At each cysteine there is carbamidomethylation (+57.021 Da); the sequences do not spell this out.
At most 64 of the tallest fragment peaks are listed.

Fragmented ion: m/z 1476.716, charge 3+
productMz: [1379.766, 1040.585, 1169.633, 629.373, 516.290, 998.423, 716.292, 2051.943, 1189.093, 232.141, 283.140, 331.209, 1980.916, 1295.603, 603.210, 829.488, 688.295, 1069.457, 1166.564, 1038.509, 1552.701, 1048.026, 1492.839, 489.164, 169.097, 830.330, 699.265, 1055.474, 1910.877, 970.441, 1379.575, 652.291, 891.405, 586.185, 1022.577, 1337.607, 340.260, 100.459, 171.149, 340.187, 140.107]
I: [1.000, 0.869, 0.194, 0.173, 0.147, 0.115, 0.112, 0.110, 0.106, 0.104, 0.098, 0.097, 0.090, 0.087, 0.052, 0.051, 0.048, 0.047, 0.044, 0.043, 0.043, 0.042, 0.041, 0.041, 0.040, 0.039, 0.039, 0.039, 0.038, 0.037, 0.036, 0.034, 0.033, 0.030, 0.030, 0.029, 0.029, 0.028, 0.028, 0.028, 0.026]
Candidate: SYVFYLHQQEQETQGAAAPANPEM[Oxidation]DNLPLEPNSILGQVGR
Conf.: fairly high, 90%
Competing matches: none
Mods: oxidation on M24
Elemental formula: C193H295N53O65S
Calculated monoisotopic mass: 4427.1128 Da
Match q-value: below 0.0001
Source protein: Bcl-2 homologous antagonist/killer (Bak1, O08734)
Residues: 35-74
Species: Mus musculus
Order not fixed by the main ion series: S1-Q8, Q11-E12, T13-Q14, G15-A17, P19-N21, P22-N26, P28-L29, P31-N32, S33-I34, G36-Q37, G39-R40
Fragment ions: 169.097 internal AP; 232.141 y2; 283.140 internal PAN; 331.209 y3; 340.187 internal PLE; 489.164 internal PEM[Oxidation]D; 516.290 y5; 603.210 internal PEM[Oxidation]DN; 629.373 y6; 716.292 internal PEM[Oxidation]DNL; 829.488 y8; 891.405 b14(2+); 1022.577 y10-H2O; 1038.509 b8; 1040.585 y10; 1048.026 y19(2+); 1166.564 b9; 1169.633 y11; 1189.093 y22(2+); 1295.603 b10; 1379.766 y13; 1492.839 y14; 1552.701 b12; 1980.916 b17; 2051.943 b18

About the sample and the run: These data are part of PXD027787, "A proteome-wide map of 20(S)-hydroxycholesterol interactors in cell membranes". Organism: Mus musculus. Recorded for this sample: strain: NIH3T3; material: cell lysate; extract: biotinylated 20(S)-hydroxycholesterol probe pulldown. enzyme=trypsin. Fragmentation was done with HCD.